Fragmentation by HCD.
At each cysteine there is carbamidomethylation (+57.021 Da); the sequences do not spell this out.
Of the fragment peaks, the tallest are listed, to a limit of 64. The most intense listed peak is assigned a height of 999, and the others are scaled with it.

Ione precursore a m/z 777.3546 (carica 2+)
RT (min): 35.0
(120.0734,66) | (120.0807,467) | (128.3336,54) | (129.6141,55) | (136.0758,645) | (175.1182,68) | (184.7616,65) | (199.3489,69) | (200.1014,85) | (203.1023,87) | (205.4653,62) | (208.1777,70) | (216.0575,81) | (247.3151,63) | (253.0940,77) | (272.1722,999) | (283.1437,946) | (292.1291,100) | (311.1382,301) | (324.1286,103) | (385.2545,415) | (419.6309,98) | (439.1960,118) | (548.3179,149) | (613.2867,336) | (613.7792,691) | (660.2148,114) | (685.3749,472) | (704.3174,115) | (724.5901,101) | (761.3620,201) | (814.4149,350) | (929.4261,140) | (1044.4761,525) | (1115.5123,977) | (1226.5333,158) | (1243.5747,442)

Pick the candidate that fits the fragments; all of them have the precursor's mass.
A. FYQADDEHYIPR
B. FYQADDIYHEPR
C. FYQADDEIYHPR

The answer is FYQADDEHYIPR, option A. Matched b and y ions: 11 for A, 8 for B and 9 for C.

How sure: 99%
Peak assignments:
120.0807,Imm-F
136.0758,Imm-Y
175.1182,y(1)
200.1014,int. QA
272.1722,y(2)
283.1437,a(2)
292.1291,int. YQ
311.1382,b(2)
385.2545,y(3)
439.1960,b(3)
548.3179,y(4)
613.2867,y(10)-H2O++
613.7792,y(10)-NH3++
685.3749,y(5)
814.4149,y(6)
1044.4761,y(8)
1115.5123,y(9)
1226.5333,y(10)-NH3
1243.5747,y(10)